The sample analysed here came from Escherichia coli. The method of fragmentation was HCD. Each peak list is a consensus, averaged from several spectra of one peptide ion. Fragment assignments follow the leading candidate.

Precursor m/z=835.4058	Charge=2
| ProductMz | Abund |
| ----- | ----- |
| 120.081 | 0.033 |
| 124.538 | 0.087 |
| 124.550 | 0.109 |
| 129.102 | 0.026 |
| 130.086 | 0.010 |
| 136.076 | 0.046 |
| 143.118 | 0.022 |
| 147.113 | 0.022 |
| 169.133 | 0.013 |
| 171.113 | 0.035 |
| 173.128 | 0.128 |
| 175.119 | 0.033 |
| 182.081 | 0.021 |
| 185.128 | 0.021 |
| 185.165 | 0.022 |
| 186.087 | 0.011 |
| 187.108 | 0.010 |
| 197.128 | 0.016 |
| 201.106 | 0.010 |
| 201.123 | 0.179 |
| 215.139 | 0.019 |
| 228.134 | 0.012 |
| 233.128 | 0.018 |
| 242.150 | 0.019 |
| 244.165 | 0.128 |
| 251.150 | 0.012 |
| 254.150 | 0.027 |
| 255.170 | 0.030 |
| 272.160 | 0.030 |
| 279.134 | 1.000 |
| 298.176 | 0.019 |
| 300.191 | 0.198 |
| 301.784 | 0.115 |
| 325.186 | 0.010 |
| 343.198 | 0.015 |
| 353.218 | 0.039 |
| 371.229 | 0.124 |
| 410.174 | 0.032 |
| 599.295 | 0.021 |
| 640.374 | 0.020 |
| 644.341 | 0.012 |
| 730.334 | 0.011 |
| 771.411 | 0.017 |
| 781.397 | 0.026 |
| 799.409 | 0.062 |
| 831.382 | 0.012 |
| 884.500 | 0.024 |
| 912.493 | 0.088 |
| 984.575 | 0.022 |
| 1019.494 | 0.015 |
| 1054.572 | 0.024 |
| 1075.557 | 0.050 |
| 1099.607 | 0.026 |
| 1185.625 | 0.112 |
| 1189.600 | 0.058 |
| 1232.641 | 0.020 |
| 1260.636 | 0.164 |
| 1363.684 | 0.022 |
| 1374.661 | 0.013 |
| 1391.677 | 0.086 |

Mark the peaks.
279.134 [y2], 1260.636 [b12], 912.493 [b9], 1391.677 [b13], 799.409 [b8], 1189.600 [b11], 1075.557 [b10], 136.076 [imm. Y], 171.113 [GI internal], 120.081 [imm. F], 410.174 [y3], 272.160 [GIT internal], 254.150 [GIT-H2O internal], 781.397 [b8-H2O], 884.500 [a9], 1363.684 [a13], 143.118 [GI-CO internal], 182.081 [y1], 1232.641 [a12], 242.150 [b3], 215.139 [IT internal], 771.411 [a8], 197.128 [IT-H2O internal], 343.198 [b4], 1374.661 [b13-NH3], 251.150 [HL internal], 644.341 [b7-H2O], 186.087 [NA internal], 325.186 [b4-H2O]

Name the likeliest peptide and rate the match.
AGITFATHLYNAMPY, 99%

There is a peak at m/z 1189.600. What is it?
That's b11 at m/z 1189.600, in other words the first 11 residues (AGITFATHLYN), charge 1+.

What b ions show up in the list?
b3, b4, b8, b9, b10, b11, b12 and b13.

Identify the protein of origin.
N-acetylglucosamine-6-phosphate deacetylase (nagA, P0AF18), residues 209 to 223.